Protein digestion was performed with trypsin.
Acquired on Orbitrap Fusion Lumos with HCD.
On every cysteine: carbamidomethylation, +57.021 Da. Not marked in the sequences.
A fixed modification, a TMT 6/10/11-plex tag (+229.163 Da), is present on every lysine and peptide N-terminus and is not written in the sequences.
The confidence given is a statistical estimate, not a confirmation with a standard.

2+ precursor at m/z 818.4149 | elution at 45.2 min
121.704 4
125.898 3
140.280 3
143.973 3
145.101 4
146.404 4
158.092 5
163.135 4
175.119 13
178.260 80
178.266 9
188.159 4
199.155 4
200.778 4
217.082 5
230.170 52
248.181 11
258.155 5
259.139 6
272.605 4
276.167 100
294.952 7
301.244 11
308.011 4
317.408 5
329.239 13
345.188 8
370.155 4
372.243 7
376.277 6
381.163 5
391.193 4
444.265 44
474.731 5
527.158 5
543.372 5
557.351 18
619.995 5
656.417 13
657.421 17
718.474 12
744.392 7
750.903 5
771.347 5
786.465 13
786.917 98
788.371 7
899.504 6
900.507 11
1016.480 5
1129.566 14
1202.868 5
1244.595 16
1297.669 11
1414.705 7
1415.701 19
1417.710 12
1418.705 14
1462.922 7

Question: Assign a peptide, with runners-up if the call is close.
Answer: VDIVENQAM[Oxidation]DTR
Confidence: near certain

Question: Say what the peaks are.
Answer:
- 158.092: y1-NH3
- 175.119: y1
- 230.170: cleaved tag
- 258.155: y2-H2O
- 259.139: y2-NH3
- 276.167: y2
- 301.244: a1
- 329.239: b1
- 391.193: y3
- 444.265: b2
- 557.351: b3
- 656.417: b4
- 899.504: b6

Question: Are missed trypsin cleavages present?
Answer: None were missed.

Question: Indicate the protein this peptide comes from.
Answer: Glutathione S-transferase Mu 4 (H671_1g2857, A0A061IJC4), residues 355 to 366; the same sequence is also encoded elsewhere (other genes: 2).

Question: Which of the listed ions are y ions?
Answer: y1, y2 and y3.